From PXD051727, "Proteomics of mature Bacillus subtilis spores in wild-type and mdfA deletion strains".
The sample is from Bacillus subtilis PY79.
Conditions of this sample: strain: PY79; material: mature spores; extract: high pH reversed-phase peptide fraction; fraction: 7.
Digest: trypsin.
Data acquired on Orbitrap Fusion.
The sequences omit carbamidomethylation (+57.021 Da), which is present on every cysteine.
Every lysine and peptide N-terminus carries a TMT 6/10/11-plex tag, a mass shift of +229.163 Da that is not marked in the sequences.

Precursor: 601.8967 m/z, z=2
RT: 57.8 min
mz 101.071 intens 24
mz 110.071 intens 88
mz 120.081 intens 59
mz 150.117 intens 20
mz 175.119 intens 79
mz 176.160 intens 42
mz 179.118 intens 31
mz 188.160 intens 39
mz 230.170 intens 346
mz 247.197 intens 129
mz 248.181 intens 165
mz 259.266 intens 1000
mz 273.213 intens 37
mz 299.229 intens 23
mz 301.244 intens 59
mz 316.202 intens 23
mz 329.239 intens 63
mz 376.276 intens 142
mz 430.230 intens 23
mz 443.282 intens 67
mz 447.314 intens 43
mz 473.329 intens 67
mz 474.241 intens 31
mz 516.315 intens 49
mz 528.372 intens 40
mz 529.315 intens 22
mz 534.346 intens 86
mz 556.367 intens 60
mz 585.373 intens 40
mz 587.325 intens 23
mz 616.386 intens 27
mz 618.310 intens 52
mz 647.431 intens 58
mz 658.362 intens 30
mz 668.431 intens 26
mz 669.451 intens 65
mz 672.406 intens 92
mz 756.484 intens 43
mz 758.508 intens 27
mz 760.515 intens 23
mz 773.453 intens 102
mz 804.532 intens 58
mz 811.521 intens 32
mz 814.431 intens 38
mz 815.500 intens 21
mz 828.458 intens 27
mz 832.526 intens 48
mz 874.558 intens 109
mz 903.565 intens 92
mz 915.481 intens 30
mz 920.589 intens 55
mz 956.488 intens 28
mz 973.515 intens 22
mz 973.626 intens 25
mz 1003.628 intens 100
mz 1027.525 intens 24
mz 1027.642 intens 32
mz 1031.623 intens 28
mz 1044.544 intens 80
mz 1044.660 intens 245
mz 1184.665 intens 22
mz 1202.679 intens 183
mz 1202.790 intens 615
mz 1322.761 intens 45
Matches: {"VNLLSAK": "firm, 99%"}
Modifications: only the fixed ones
Chemical formula: C49[13C]8H101N11[15N]2O14
Calculated mass: 1201.7800 Da
Precursor error: -1.0 ppm
Protein match: RNA polymerase sigma factor SigA (sigA, P06224)
Species: Bacillus subtilis
Precursor neutral mass: 1201.779 Da
Marked peaks: 230.170 [intact tag], 301.244 [a1], 329.239 [b1], 376.276 [y1], 443.282 [b2], 447.314 [y2], 528.372 [a3], 534.346 [y3], 556.367 [b3], 647.431 [y4], 669.451 [b4], 756.484 [b5], 760.515 [y5], 874.558 [y6], 1202.790 [precursor]